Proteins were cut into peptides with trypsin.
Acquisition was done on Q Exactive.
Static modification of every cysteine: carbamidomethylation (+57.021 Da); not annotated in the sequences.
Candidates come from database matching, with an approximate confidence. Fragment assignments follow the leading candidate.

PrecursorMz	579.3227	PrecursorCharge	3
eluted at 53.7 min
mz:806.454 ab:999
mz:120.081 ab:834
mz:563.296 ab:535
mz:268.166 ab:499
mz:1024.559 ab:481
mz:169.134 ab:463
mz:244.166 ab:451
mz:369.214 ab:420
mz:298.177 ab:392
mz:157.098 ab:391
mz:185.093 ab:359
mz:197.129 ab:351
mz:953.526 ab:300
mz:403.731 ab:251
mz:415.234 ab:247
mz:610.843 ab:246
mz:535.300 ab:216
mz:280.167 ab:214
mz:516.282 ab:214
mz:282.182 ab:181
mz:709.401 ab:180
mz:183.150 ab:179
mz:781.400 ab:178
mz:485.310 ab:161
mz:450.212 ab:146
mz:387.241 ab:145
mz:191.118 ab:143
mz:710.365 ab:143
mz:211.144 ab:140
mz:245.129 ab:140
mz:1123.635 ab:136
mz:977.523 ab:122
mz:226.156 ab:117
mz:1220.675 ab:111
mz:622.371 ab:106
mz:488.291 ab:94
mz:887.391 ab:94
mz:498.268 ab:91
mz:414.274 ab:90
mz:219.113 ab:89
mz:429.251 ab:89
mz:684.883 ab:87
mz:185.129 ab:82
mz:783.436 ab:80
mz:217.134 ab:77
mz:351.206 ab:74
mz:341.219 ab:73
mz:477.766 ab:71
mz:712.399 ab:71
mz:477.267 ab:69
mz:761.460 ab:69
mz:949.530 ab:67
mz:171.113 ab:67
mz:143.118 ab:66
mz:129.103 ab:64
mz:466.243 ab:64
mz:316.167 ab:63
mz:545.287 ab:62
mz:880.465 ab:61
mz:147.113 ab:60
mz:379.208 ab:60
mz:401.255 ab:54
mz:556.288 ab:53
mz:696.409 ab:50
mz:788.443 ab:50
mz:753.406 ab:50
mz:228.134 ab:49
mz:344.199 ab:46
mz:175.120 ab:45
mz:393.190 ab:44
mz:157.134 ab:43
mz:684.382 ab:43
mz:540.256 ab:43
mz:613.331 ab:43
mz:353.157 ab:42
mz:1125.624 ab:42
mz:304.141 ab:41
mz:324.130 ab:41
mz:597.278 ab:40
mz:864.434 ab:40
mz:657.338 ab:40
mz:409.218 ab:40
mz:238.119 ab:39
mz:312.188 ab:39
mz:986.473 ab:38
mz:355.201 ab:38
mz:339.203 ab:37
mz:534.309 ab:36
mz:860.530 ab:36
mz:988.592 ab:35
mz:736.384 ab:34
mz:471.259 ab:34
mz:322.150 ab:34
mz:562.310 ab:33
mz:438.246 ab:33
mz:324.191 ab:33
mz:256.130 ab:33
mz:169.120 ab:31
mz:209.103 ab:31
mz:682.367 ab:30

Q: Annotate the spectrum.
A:
imm F 120.081
y1-H2O 129.103
y1 147.113
a2 157.098
int(LA-CO) 157.134
int(PV-CO) 169.134
int(PL-CO) 183.150
b2 185.093
int(LA) 185.129
int(AF-CO) 191.118
int(PV) 197.129
int(HA) 209.103
int(PL) 211.144
int(FP-CO) 217.134
int(AF) 219.113
y2-H2O 226.156
y2 244.166
int(FP) 245.129
int(PVA) 268.166
b3-H2O 280.167
int(PLA) 282.182
b3 298.177
int(PSH-H2O) 304.141
int(AFP) 316.167
int(PSH) 322.150
int(AGLP) 339.203
a4 341.219
int(FPV) 344.199
b4-H2O 351.206
int(SHAG) 353.157
y7^2 355.201
b4 369.214
int(HAGL) 379.208
int(PSHA) 393.190
y8^2 403.731
y4 414.274
int(AFPV) 415.234
int(PLAF) 429.251
int(PSHAG) 450.212
y9^2 477.267
y9^2 iso1 477.766
y5 485.310
a5 488.291
b5-H2O 498.268
b5 516.282
y11^2 562.310
int(PSHAGL) 563.296
y12^2 610.843
b6 613.331
y6 622.371
y13^2 684.382
y7 709.401
b7 712.399
b8 783.436
y8-H2O 788.443
y8 806.454
y9 953.526
y10 1024.559
y11 1123.635
y12 1220.675

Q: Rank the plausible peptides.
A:
- SPLAFPVAFPSHAGLPK (0.99)
Likely co-fragmented peptide: GLGAVFTGIVPK (2+), giving b2 171.113, b3 228.134, y7 761.460, y8 860.530, y10 988.592